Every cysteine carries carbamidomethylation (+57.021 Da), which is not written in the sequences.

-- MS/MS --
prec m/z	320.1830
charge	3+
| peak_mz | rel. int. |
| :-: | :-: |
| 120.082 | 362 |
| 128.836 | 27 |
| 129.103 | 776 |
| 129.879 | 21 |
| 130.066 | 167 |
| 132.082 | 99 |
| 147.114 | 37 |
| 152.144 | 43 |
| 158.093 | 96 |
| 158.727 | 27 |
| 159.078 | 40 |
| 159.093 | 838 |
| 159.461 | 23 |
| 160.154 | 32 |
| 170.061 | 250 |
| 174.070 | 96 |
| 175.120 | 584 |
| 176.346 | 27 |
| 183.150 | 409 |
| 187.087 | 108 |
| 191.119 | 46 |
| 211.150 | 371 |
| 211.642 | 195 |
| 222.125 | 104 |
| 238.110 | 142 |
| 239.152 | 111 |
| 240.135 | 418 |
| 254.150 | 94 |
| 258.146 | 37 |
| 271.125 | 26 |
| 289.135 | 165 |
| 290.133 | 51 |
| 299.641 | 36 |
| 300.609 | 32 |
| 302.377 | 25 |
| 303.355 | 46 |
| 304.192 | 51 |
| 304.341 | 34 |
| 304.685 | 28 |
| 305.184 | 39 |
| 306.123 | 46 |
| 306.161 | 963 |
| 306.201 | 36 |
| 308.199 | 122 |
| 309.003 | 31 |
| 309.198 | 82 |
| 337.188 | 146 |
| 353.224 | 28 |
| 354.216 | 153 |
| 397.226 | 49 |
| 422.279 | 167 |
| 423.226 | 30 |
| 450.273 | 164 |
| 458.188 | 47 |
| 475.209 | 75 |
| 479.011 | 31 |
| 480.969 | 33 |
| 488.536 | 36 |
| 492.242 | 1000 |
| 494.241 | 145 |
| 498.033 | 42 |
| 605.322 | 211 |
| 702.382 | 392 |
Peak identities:
* 175.120 = y1 +R
* 306.161 = y2 +M
* 492.242 = y3 +W
* 605.322 = y4 +I
* 702.382 = y5 +P
* 354.216 = b3 +QKP
* 158.093 = y1-NH3
* 289.135 = y2-NH3
* 238.110 = y3-NH3²⁺
* 239.152 = b2-H2O
* 240.135 = b2-NH3
* 337.188 = b3-NH3
* 450.273 = b4-NH3
* 397.226 = int. PIW
* 159.093 = imm. W
Best candidate: QKPIWMR
Confidence: 99%
Modified residues: none
Calculated mass: 957.5218 Da
Precursor mass error: +5.5 ppm
Share of listed intensity explained: 54%
Bond coverage: 5 of 6
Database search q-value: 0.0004
Observed mass: 957.527 Da
Order not fixed by the main ion series: Q1-K2

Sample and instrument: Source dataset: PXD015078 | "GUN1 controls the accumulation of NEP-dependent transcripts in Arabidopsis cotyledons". The specimen is from Arabidopsis thaliana. Experimental condition: strain: Col-0; genotype: wild type; material: seedlings (cotyledons); treatment: lincomycin; time: 6 days after sowing; extract: soluble protein fraction. Digestion protease: trypsin. For these measurements the instrument was Q Exactive.